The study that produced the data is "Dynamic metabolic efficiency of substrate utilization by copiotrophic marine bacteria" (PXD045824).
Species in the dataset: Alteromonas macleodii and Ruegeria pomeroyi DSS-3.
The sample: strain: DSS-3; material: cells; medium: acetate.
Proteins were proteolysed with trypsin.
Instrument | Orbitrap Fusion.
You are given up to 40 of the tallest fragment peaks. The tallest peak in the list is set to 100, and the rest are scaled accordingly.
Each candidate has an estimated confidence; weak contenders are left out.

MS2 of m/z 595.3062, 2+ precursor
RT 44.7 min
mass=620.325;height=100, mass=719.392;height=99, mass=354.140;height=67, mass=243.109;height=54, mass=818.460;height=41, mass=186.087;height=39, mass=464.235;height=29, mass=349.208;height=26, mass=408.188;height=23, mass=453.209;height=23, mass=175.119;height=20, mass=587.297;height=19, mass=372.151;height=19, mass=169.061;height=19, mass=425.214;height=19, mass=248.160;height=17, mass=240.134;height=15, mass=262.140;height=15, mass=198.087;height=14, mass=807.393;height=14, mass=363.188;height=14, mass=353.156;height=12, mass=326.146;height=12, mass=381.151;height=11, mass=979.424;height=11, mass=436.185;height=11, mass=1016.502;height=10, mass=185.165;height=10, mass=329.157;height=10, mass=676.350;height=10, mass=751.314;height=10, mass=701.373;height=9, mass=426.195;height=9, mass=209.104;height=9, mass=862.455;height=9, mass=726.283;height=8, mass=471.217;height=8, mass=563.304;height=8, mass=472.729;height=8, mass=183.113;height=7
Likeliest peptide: EGGQVVGVDTTK
Chance of being right: 0.99
Mods: none; Intensity explained: 63%; Neutral mass: 1188.598 Da
Interpreted peaks: 620.325 -> y6; 719.392 -> y7; 354.140 -> b4-18; 243.109 -> internal-GGQ; 818.460 -> y8; 186.087 -> internal-GQ; 464.235 -> y4; 349.208 -> y3; 453.209 -> b5-18; 372.151 -> b4; 169.061 -> b2-18; 248.160 -> y2; 471.217 -> b5; 563.304 -> y5